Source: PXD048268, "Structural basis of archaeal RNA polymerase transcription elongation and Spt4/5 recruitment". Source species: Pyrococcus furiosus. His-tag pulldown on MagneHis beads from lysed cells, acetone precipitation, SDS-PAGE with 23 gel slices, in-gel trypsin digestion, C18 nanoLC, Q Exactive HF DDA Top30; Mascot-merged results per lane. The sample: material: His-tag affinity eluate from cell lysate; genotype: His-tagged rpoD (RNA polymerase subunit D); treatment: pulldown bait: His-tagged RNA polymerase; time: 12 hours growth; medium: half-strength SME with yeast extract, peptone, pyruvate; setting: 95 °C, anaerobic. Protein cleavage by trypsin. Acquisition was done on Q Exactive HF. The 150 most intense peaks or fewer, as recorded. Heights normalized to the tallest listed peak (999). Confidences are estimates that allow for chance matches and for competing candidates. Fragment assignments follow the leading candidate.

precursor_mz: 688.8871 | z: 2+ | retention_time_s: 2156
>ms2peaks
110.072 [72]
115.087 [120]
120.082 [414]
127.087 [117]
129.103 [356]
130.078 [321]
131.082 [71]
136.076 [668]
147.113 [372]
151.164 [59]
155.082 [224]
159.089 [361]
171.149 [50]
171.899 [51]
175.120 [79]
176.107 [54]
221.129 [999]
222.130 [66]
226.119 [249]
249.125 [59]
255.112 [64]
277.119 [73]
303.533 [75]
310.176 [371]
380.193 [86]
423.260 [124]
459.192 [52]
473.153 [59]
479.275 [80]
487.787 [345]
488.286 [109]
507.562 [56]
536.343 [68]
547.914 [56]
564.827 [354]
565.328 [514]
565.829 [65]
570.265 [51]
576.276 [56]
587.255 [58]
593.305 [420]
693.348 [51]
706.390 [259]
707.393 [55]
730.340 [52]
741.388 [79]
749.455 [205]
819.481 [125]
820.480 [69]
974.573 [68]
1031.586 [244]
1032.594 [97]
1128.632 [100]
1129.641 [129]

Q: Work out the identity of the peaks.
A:
m/z 147.113: y1+ +K
m/z 310.176: y2+ +Y
m/z 423.260: y3+ +L
m/z 536.343: y4+ +I
m/z 749.455: y7+ +GGV
m/z 974.573: y9+ +PQ
m/z 487.787: y9++
m/z 1031.586: y10+ +G
m/z 1128.632: y11+ +P
m/z 564.827: y11++
m/z 249.125: b2+ +TF
m/z 129.103: y1-H2O+
m/z 479.275: y9-NH3++
m/z 221.129: a2+
m/z 127.087: int(PG-CO)
m/z 155.082: int(PG)
m/z 226.119: int(PQ)
m/z 380.193: int(PGPQ)
m/z 120.082: F immonium
m/z 136.076: Y immonium
m/z 222.130: a2+ isotope
m/z 488.286: y9++ isotope
m/z 1032.594: y10+ isotope
m/z 1129.641: y11+ isotope

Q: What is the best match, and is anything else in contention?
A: TFPGPQGGVILYK (high)

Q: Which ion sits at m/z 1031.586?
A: The ion y10+ accounts for m/z 1031.586: the last 10 residues (GPQGGVILYK), charge 1+.